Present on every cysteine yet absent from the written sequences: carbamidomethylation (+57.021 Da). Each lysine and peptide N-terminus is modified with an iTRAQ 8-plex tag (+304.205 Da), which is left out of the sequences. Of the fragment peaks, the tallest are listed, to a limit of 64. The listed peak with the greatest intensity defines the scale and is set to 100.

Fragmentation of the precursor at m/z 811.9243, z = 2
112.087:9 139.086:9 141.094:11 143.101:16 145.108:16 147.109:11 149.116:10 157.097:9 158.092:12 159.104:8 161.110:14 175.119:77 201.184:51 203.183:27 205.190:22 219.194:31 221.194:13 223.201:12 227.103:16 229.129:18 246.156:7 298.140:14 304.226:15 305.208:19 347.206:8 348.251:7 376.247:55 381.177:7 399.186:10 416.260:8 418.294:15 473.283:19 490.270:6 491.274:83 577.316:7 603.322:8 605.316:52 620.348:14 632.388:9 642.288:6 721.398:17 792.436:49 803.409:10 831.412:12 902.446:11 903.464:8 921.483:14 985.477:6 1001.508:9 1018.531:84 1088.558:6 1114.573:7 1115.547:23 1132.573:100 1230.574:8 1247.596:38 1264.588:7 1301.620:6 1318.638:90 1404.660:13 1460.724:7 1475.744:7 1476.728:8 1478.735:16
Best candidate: ADNPEATFGGIAR
Confidence: 99%
Competing matches: none found
Elemental formula: C63[13C]7H111N20[15N]O23; Theoretical neutral mass: 1621.8367 Da; Intensity explained: 62%; Protein: HMG box domain-containing protein (PTTT1_LOCUS4182, A0A8J9TDQ7); Order not fixed by the main ion series: none
Peak identities:
112.087 9 imm R-NH3
139.086 9 none
141.094 11 none
143.101 16 none
145.108 16 none
147.109 11 none
149.116 10 none
157.097 9 none
158.092 12 y1-NH3+
159.104 8 none
161.110 14 none
175.119 77 y1+
201.184 51 none
203.183 27 none
205.190 22 none
219.194 31 none
221.194 13 none
223.201 12 none
227.103 16 int PE
229.129 18 y2-NH3+
246.156 7 y2+
298.140 14 int PEA
304.226 15 none
305.208 19 none
347.206 8 none
348.251 7 a1+
376.247 55 b1+
381.177 7 none
399.186 10 int PEAT
416.260 8 y4+
418.294 15 none
473.283 19 y5+
490.270 6 none
491.274 83 b2+
577.316 7 a3+
603.322 8 y6-NH3+
605.316 52 b3+
620.348 14 y6+
632.388 9 none
642.288 6 none
721.398 17 y7+
792.436 49 y8+
803.409 10 parent-NH3++
831.412 12 b5+
902.446 11 b6+
903.464 8 y9-H2O+
921.483 14 y9+
985.477 6 b7-H2O+
1001.508 9 y10-NH3+
1018.531 84 y10+
1088.558 6 none
1114.573 7 y11-H2O+
1115.547 23 y11-NH3+
1132.573 100 y11+
1230.574 8 y12-NH3+
1247.596 38 y12+
1264.588 7 b10+
1301.620 6 none
1318.638 90 none
1404.660 13 none
1460.724 7 none
1475.744 7 none
1476.728 8 none
1478.735 16 none

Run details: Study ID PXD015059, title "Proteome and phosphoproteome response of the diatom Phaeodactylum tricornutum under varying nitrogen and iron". The analysed material came from Phaeodactylum tricornutum. Sample conditions: material: cells. Enzyme used for proteolysis: trypsin. The mass spectrometer was LTQ Orbitrap Velos.